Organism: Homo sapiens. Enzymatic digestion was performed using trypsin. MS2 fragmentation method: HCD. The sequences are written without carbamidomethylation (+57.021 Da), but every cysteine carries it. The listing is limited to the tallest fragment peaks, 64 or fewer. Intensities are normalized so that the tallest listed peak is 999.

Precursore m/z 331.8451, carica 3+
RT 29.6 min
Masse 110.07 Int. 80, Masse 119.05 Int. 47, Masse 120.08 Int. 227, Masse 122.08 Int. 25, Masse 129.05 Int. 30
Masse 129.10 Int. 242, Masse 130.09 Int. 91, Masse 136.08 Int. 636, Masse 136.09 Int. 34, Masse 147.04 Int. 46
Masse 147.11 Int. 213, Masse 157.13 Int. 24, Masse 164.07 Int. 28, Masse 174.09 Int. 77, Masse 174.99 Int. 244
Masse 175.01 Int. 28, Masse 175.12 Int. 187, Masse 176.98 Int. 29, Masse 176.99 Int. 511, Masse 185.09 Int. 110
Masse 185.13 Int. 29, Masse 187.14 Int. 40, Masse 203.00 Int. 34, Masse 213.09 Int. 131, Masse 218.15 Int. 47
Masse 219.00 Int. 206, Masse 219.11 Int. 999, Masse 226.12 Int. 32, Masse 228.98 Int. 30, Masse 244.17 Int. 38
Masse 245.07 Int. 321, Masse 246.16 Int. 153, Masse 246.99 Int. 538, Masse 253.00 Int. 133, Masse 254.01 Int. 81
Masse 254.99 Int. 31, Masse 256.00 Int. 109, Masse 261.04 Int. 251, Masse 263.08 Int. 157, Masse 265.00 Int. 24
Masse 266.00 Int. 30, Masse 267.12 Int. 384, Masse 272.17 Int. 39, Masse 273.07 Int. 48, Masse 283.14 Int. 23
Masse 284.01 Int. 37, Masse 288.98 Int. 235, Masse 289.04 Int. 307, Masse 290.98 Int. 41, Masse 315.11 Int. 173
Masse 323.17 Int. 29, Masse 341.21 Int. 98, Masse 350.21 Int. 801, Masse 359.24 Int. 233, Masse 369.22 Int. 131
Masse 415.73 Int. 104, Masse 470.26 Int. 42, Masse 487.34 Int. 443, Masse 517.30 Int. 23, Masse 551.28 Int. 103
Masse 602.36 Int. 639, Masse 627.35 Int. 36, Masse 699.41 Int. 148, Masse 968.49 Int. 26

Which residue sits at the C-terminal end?
The residue is arginine (R).

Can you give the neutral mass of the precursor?
992.513 Da, found by subtracting 1.00728 from the m/z and multiplying the difference by 3.

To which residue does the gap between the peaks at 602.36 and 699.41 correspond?
The observed gap, 97.05, agrees with the residue mass of proline (P), 97.05.

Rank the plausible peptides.
YMPDKLAR
Confidence: almost certain
Could also be: none close

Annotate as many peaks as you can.
136.08 -> immonium Y, 175.12 -> y(1)+, 244.17 -> y(4)++, 246.16 -> y(2)+, 267.12 -> a(2)+, 341.21 -> y(6)-H2O++, 350.21 -> y(6)++, 359.24 -> y(3)+, 415.73 -> y(7)++, 487.34 -> y(4)+, 602.36 -> y(5)+, 699.41 -> y(6)+

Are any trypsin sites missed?
No cut occurred after K5, so the count is 1.